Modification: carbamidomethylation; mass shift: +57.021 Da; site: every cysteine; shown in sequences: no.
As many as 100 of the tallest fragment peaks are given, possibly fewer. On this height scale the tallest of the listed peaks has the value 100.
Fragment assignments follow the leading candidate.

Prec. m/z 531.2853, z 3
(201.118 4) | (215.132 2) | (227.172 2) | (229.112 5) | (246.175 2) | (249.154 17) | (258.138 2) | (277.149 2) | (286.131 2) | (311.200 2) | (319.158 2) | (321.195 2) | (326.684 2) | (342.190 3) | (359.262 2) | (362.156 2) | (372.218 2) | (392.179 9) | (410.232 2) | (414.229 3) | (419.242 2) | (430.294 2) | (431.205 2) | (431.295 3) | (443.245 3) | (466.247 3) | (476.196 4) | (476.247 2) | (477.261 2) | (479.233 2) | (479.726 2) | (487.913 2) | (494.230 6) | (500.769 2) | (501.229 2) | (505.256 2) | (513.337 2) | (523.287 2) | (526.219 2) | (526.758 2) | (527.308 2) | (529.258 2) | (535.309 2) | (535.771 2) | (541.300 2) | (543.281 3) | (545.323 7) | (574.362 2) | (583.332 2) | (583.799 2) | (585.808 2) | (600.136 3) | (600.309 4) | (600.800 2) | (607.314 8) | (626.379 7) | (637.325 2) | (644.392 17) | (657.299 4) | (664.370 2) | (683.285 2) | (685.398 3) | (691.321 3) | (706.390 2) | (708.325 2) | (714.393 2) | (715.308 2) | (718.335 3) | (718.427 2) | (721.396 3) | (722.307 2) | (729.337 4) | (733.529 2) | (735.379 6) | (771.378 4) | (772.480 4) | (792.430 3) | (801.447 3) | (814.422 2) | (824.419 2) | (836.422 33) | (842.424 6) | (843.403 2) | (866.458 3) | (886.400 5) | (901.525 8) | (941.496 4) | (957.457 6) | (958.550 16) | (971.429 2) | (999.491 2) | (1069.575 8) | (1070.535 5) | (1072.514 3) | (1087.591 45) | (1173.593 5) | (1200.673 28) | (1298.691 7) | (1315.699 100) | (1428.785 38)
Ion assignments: 246.175 is y2; 359.262 is y3; 430.294 is y4; 545.323 is y5; 644.392 is y6; 772.480 is y7; 901.525 is y8; 958.550 is y9; 1087.591 is y10; 1200.673 is y11; 1315.699 is y12; 1428.785 is y13; 277.149 is b2; 392.179 is b3; 505.256 is b4; 691.321 is b6; 527.308 is y5-18; 626.379 is y6-18; 1069.575 is y10-18; 1298.691 is y12-17; 706.390 is y13-17(2+); 249.154 is a2; 414.229 is internal-GEKV
Candidate: YLDIEGEKVDALVK
Reliability: very strong, 99%
Theoretical neutral mass: 1590.8505 Da
Precursor mass error: -10.3 ppm
Matched intensity: 58%
Measured neutral mass: 1590.834 Da
Stretches of unproven order: V13-K14

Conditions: The proteins were cleaved with trypsin.